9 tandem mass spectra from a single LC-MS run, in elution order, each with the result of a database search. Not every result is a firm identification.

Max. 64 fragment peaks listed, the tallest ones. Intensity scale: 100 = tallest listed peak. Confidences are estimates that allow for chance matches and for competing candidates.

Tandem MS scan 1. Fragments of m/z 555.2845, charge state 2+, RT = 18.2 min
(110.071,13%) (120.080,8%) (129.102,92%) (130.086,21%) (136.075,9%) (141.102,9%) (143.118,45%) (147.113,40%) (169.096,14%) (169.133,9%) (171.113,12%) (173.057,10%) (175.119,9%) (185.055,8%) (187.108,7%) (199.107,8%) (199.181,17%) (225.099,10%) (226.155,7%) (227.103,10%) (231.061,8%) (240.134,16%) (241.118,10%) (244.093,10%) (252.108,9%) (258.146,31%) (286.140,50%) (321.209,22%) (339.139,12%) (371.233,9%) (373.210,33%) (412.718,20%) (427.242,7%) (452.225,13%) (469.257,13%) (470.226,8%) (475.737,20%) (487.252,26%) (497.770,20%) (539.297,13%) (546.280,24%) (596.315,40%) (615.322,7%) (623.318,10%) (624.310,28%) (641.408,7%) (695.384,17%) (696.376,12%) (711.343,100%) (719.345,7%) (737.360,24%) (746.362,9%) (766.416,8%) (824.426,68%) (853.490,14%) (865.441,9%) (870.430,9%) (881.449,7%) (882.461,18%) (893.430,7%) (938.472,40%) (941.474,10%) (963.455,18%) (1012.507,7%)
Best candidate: N[Deamidated]GLLSHNPEK
Match confidence: 99%
Ions assigned: {"y1": 147.113, "y3": 373.210, "y4": 487.252, "y5": 624.310, "y6": 711.343, "y7": 824.426, "y7++": 412.718, "y8++": 469.257, "y9++": 497.770, "b2": 173.057, "b3": 286.140, "b6": 623.318, "b7": 737.360, "b9": 963.455, "y1-H2O": 129.102, "y1-NH3": 130.086, "y4-NH3": 470.226, "b7-H2O": 719.345, "a3": 258.146, "precursor-H2O++": 546.280, "internal-GL-CO": 143.118, "internal-GL": 171.113, "internal-PE-CO": 199.107, "internal-SH": 225.099, "internal-PE": 227.103, "internal-HN": 252.108, "internal-SHN": 339.139, "internal-LSHN": 452.225, "imm(H)": 110.071}

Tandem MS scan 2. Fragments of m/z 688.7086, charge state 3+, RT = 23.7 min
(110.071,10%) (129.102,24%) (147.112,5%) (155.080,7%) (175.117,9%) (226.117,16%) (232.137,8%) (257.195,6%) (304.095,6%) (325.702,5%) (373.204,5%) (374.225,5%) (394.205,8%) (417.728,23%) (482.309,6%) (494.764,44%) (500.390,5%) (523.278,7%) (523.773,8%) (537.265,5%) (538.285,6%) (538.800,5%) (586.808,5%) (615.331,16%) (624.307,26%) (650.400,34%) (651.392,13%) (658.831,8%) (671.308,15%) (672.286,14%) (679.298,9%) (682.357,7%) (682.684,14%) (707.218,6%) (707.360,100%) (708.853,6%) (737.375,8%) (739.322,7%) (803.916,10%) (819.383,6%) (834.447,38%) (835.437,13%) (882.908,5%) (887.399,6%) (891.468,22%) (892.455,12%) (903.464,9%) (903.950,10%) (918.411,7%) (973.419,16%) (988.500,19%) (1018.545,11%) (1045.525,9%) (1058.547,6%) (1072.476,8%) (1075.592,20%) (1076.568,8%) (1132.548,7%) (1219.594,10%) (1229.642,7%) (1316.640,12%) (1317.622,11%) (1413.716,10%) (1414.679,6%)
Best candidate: KKPAPQPPSSGPGPLSQAYR at M+1
Match confidence: 99%
Ions assigned: {"y1": 175.117, "y5": 624.307, "y7": 834.447, "y7++": 417.728, "y8": 891.468, "y9++": 494.764, "y10": 1045.525, "y10++": 523.278, "y12": 1219.594, "y13": 1316.640, "y13++": 658.831, "y14": 1413.716, "y14++": 707.360, "y18++": 903.950, "b2": 257.195, "b2++": 129.102, "b6": 650.400, "b6++": 325.702, "b7++": 374.225, "b11": 1075.592, "b13": 1229.642, "b13++": 615.331, "b11-NH3": 1058.547, "precursor-H2O+++": 682.357, "precursor-NH3+++": 682.684, "internal-GP": 155.080, "internal-PQ": 226.117, "internal-PAPQ": 394.205}

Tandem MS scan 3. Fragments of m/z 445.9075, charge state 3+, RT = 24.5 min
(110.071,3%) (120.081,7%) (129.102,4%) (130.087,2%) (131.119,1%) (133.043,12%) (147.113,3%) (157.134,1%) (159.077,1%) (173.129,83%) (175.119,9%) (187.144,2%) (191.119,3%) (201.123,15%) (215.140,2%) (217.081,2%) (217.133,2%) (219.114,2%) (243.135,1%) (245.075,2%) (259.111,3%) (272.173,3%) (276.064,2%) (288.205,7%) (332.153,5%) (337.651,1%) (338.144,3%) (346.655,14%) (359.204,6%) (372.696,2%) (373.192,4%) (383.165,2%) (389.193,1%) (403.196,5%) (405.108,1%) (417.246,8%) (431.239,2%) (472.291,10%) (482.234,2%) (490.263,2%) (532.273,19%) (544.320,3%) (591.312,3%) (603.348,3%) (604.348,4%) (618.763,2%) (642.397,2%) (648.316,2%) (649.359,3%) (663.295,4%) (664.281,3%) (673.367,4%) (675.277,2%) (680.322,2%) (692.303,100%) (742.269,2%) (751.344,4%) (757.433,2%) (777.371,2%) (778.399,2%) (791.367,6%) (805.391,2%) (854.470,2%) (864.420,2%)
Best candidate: VGTHSPN[Deamidated]GLLSPR
Match confidence: 85%
Close rivals: something unlisted - 15%
Ions assigned: {"y1": 175.119, "y2": 272.173, "y3": 359.204, "y4": 472.291, "y6": 642.397, "y7": 757.433, "y8": 854.470, "b5": 482.234, "b8": 751.344, "b9": 864.420, "a2": 129.102, "imm(H)": 110.071}

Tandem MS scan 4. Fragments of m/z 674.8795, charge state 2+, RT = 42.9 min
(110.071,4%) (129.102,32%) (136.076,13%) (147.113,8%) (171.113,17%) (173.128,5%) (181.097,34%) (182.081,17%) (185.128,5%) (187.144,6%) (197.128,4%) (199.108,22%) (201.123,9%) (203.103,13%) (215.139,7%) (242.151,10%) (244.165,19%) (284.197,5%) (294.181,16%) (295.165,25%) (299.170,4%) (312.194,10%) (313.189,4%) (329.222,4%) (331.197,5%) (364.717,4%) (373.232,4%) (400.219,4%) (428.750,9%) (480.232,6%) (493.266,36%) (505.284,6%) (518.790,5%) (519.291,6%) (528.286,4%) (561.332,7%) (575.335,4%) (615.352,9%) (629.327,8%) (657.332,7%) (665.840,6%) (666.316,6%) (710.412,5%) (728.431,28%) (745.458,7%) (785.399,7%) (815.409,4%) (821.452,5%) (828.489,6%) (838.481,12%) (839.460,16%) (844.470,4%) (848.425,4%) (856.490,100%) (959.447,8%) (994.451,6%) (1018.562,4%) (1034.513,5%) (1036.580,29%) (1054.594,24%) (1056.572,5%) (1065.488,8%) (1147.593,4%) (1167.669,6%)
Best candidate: KVTQGTLQPTLY
Match confidence: 99%
Ions assigned: {"y1": 182.081, "y2": 295.165, "y4": 493.266, "b3": 329.222, "b6": 615.352, "b7": 728.431, "b7++": 364.717, "b8": 856.490, "b8++": 428.750, "b10": 1054.594, "b11": 1167.669, "b3-NH3": 312.194, "b6-H2O++": 299.170, "b7-H2O": 710.412, "b8-H2O": 838.481, "b8-NH3": 839.460, "b10-H2O": 1036.580, "b10-H2O++": 518.790, "b10-NH3++": 519.291, "b11-H2O++": 575.335, "a8": 828.489, "internal-PT-CO": 171.113, "internal-VT-CO": 173.128, "internal-PT-H2O": 181.097, "internal-TL-CO": 187.144, "internal-TL-H2O": 197.128, "internal-PT": 199.108, "internal-VT": 201.123, "internal-TL": 215.139, "internal-LQ": 242.151, "internal-QGTL": 400.219, "imm(Y)": 136.076}

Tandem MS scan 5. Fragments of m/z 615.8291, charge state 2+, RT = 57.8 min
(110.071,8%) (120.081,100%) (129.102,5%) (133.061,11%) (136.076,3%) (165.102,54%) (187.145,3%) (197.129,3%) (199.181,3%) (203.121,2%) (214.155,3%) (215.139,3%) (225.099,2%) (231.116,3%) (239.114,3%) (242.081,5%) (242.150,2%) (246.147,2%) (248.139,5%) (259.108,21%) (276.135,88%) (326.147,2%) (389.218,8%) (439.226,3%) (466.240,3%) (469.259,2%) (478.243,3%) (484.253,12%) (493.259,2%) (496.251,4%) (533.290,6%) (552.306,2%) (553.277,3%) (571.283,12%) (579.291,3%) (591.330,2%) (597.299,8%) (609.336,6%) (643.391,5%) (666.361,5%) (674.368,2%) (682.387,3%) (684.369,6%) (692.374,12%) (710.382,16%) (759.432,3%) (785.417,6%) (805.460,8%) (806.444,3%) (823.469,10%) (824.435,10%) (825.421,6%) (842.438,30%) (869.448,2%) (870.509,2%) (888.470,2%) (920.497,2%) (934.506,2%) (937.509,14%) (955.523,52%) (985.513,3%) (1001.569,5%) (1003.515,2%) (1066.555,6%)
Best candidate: FQLGTLSHTLN
Match confidence: 99%
Ions assigned: {"y1": 133.061, "y2": 246.147, "y4": 484.253, "y5": 571.283, "y6": 684.369, "y7": 785.417, "y8": 842.438, "y9": 955.523, "b2": 276.135, "b3": 389.218, "b9": 985.513, "b9++": 493.259, "y4-H2O": 466.240, "y5-H2O": 553.277, "y6-H2O": 666.361, "y8-H2O": 824.435, "y9-H2O": 937.509, "y9-H2O++": 469.259, "y10-NH3": 1066.555, "y10-H2O++": 533.290, "b2-NH3": 259.108, "a2": 248.139, "internal-TL-CO": 187.145, "internal-TL-H2O": 197.129, "internal-QL-CO": 214.155, "internal-TL": 215.139, "internal-SH": 225.099, "internal-HT": 239.114, "internal-QL": 242.150, "internal-SHT": 326.147, "imm(H)": 110.071, "imm(F)": 120.081}

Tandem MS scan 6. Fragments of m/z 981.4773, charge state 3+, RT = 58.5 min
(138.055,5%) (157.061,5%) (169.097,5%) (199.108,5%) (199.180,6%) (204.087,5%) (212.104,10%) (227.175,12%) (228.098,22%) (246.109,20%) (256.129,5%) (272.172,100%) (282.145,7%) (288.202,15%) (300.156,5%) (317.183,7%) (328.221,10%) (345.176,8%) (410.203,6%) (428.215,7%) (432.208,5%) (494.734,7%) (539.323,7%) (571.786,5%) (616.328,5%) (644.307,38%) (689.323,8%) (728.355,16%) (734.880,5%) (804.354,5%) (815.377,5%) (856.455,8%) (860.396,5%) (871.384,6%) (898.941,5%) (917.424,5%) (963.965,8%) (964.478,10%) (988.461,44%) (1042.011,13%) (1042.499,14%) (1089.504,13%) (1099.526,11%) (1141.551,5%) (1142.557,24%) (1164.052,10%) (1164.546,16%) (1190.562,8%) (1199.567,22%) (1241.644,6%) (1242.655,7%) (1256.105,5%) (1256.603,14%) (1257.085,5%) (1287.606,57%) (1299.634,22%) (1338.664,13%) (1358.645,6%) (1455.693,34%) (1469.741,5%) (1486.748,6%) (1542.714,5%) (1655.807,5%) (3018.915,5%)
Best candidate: LLTPNPGYGTQVGTSPAPTTPTEEEDLR at M+1
Match confidence: 70%
Close rivals: LLTPNPGYGTQ[Deamidated]VGTSPAPTTPTEEEDLR - 15%; something unlisted - 15%
The 1 Da shift has two readings: isotope or deamidation.
Ions assigned, assuming the first: {"y2": 288.202, "y8": 988.461, "y8++": 494.734, "y9": 1089.504, "y10": 1190.562, "y11": 1287.606, "y11++": 644.307, "y12": 1358.645, "y13": 1455.693, "y13++": 728.355, "y14": 1542.714, "y18++": 964.478, "b2": 227.175, "b3": 328.221, "b5": 539.323, "b8": 856.455, "b12": 1241.644, "b15": 1486.748, "b15-NH3": 1469.741, "a2": 199.180, "internal-GTS-H2O": 228.098, "internal-GTS": 246.109, "internal-SPA": 256.129, "internal-PTT-H2O": 282.145, "internal-PTT": 300.156, "internal-VGTS": 345.176, "internal-TPNP": 410.203, "b12 M+1": 1242.655}

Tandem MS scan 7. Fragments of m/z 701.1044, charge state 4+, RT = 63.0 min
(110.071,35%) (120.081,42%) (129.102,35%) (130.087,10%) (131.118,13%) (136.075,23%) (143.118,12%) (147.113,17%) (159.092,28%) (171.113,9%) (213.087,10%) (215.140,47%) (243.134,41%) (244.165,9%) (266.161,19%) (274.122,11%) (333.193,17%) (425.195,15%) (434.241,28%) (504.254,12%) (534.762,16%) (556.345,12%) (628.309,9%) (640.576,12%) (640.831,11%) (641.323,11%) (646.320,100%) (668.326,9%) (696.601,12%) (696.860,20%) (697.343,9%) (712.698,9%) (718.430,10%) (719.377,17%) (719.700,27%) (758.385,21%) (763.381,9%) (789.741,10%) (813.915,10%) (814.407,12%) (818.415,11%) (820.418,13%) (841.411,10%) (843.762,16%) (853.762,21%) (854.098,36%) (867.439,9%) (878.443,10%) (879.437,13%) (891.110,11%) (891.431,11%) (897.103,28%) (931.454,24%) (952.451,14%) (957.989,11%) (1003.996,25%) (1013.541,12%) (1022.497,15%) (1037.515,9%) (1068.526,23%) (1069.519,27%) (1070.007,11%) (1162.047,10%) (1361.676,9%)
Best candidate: IETWHKPDLGTLENVHGLDPN[Deamidated]TWK
Match confidence: 90%
Ions assigned: {"y1": 147.113, "y2": 333.193, "y3": 434.241, "y5": 646.320, "y8": 931.454, "y9": 1068.526, "y9++": 534.762, "y11++": 641.323, "y15++": 841.411, "y18++": 1003.996, "y22+++": 853.762, "y22++++": 640.576, "b2": 243.134, "b8++": 504.254, "b15++": 867.439, "b19+++": 719.377, "y1-H2O": 129.102, "y1-NH3": 130.087, "y5-H2O": 628.309, "b19-H2O++": 1069.519, "a2": 215.140, "precursor-H2O++++": 696.601, "internal-LG-CO": 143.118, "internal-LG": 171.113, "internal-PD": 213.087, "internal-HK": 266.161, "internal-TWH": 425.195, "imm(H)": 110.071, "imm(W)": 159.092, "y22++++ M+1": 640.831, "y22+++ M+1": 854.098}

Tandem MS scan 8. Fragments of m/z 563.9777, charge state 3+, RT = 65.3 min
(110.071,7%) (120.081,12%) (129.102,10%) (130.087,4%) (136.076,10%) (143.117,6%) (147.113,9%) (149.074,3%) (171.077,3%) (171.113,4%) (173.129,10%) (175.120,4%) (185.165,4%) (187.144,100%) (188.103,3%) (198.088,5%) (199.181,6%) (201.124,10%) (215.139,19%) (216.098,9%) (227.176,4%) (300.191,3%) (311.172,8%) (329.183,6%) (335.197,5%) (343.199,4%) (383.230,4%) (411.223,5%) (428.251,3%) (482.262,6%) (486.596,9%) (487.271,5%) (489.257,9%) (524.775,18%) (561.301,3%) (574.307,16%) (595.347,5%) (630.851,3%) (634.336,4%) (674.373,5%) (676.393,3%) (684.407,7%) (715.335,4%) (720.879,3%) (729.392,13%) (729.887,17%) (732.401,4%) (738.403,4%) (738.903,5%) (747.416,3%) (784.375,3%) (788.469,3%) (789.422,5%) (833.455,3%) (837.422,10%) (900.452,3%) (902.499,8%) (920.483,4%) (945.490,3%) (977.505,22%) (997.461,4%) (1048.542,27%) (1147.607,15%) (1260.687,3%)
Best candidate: TIQSIVAGSTHLFSTK
Match confidence: 99%
Ions assigned: {"y1": 147.113, "y3": 335.197, "y4": 482.262, "y5": 595.347, "y6": 732.401, "y7": 833.455, "y8": 920.483, "y9": 977.505, "y9++": 489.257, "y10": 1048.542, "y10++": 524.775, "y11": 1147.607, "y11++": 574.307, "y12": 1260.687, "y12++": 630.851, "y13++": 674.373, "y14++": 738.403, "b2": 215.139, "b3": 343.199, "y1-H2O": 129.102, "y1-NH3": 130.087, "y14-H2O++": 729.392, "y14-NH3++": 729.887, "a2": 187.144, "internal-VA-CO": 143.117, "internal-VA": 171.113, "internal-SI-CO": 173.129, "internal-QS-CO": 188.103, "internal-QS-H2O": 198.088, "internal-SI": 201.124, "internal-QS": 216.098, "internal-SIV": 300.191, "internal-IQS-H2O": 311.172, "internal-IQS": 329.183, "internal-QSIV": 428.251, "imm(H)": 110.071, "imm(F)": 120.081, "y14++ M+1": 738.903}

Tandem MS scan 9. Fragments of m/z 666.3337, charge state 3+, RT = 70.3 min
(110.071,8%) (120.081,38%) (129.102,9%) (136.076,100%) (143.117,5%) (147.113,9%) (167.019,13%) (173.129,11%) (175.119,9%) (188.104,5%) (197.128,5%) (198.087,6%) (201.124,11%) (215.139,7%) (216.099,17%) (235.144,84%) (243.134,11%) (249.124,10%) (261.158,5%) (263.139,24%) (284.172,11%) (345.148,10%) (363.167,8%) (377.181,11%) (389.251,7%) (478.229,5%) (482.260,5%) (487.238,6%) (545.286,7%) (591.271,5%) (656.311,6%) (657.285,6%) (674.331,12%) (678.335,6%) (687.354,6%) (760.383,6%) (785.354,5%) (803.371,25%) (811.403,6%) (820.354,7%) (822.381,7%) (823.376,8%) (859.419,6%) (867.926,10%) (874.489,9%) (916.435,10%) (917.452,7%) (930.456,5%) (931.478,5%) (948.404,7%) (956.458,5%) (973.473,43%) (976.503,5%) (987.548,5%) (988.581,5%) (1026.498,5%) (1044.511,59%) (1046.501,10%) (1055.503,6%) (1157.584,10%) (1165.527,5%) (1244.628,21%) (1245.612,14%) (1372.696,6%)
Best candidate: YVNTFQSIAGLEENFHK
Match confidence: 99%
Ions assigned: {"y1": 147.113, "y2": 284.172, "y4": 545.286, "y5": 674.331, "y6": 803.371, "y8": 973.473, "y8++": 487.238, "y9": 1044.511, "y10": 1157.584, "y11": 1244.628, "y12": 1372.696, "y13++": 760.383, "y15++": 867.926, "y16++": 917.452, "b2": 263.139, "b3": 377.181, "b4": 478.229, "y1-H2O": 129.102, "y5-H2O": 656.311, "y6-H2O": 785.354, "y8-NH3": 956.458, "y9-H2O": 1026.498, "y12-NH3++": 678.335, "y15-NH3++": 859.419, "b7-H2O": 822.381, "b7-NH3": 823.376, "a2": 235.144, "internal-SI-CO": 173.129, "internal-NT-CO": 188.104, "internal-NT-H2O": 198.087, "internal-SI": 201.124, "internal-LE-CO": 215.139, "internal-NT": 216.099, "internal-LE": 243.134, "internal-TF": 249.124, "internal-NTF": 363.167, "imm(H)": 110.071, "imm(F)": 120.081, "imm(Y)": 136.076}

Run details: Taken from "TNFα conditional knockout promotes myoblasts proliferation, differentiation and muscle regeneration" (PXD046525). The origin of the sample is Mus musculus. The sample: material: primary myoblasts; genotype: floxed control (Tnf flox); time: 2 days differentiation; extract: cytoplasmic protein fraction. Digestion protease: trypsin. Acquisition details: instrument Orbitrap Exploris 480, fragmentation HCD.